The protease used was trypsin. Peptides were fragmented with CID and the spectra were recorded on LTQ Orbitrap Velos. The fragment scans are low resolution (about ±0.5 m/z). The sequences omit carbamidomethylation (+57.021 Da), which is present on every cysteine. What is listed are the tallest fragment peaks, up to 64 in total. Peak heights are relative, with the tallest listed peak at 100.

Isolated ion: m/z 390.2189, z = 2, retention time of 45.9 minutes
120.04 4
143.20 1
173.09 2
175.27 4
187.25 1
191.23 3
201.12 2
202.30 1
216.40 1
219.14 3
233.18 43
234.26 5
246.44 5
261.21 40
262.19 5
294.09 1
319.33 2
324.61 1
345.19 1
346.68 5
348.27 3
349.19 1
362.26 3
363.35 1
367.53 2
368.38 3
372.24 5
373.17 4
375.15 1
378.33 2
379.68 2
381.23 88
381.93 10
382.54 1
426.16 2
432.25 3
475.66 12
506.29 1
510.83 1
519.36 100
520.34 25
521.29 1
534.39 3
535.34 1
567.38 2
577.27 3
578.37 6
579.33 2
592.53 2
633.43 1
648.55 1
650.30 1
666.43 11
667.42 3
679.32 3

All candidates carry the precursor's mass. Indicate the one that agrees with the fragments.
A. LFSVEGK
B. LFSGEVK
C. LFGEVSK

Option B. Matches among the b and y ions: 7 for A, 10 for B and 5 for C.

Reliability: confident
Fragment annotation:
mz,ion
120.04,Imm-F
233.18,a2
261.21,b2
348.27,b3
381.23,precursor-18(2+)
432.25,y4
519.36,y5
520.34,y5 13C
534.39,b5
535.34,b5 13C
666.43,y6
667.42,y6 13C